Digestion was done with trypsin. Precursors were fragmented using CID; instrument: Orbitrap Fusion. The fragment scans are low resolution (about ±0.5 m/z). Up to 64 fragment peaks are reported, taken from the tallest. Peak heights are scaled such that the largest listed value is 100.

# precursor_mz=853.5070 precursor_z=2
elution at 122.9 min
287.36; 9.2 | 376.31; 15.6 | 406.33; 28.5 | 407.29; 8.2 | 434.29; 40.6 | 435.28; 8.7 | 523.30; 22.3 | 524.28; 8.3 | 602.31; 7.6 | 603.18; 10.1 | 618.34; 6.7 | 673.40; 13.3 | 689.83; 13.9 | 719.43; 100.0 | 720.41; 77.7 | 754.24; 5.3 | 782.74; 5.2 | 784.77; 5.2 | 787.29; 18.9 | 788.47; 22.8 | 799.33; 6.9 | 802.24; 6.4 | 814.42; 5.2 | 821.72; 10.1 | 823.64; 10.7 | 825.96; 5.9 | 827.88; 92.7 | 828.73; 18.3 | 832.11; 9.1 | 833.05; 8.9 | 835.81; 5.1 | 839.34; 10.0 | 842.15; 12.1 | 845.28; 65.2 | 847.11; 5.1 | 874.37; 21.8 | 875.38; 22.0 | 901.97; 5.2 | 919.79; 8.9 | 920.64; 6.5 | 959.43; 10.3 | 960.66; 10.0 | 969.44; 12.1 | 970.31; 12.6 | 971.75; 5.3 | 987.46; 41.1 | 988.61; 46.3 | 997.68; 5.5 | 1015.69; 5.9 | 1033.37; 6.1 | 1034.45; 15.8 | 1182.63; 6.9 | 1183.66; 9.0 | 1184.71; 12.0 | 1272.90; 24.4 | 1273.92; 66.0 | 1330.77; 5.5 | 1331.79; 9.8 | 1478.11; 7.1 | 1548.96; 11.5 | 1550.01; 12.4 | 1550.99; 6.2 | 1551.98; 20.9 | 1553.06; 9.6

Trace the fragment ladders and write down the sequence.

A precursor at m/z 853.5070 with charge 2+ means a neutral mass of 1704.999 Da.

y series from the C-terminal end, starting value H2O + H+ (19.018):
y1 376.31: +357.29 = K(+229.16)
y2 523.30: +146.99 = F
y4 719.43: +196.13 = a gap that could be P + V
y6 919.79: +200.36 = a gap that could be A + E, or L/I + S, or T + V
y 1272.90: +353.11 = a stretch that the mass alone does not identify
Beyond the last y ion, up to the whole peptide (MH+): 433.11 = a gap that could be F + G, or G + M(+15.99), after taking off the terminal +229.16

Reading the b ions from the N-terminus, with a proton (1.007) as the start:
b1 287.36: +286.35 = G with the terminal +229.16
b2 434.29: +146.93 = F
b4 602.31: +168.02 = a gap that could be A + P
b5 673.40: +71.09 = A
b6 787.29: +113.89 = N
b7 874.37: +87.08 = S
b8 987.46: +113.09 = L/I
b10 1183.66: +196.20 = a gap that could be P + V
b11 1330.77: +147.11 = F
Spacing between the final b ion and MH+ minus water: 357.23 = K(+229.16)

Putting the steps together: (+229.16)-GF(168.02 Da)ANSL(196.20 Da)FK(+229.16). This is not a full sequence. L is written for L/I.

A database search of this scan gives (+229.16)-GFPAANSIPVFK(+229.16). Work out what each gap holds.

The gap of 168.02 is PA, calculated 168.090.
The gap of 196.20 is PV, calculated 196.121.
Its calculated mass is 1704.997 Da, and the precursor gives 1704.999.

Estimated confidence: 0.99
What each peak is:
719.43: y4
845.28: prec-NH3++
987.46: b8
434.29: b2
406.33: a2
1272.90: y10
523.30: y2
874.37: b7
787.29: b6
376.31: y1
673.40: b5
969.44: b8-H2O
287.36: b1
1183.66: b10
919.79: y6
435.28: b2 iso1
524.28: y2 iso1
602.31: b4
920.64: y6 iso1
1015.69: y7-H2O
1330.77: b11
814.42: y5-H2O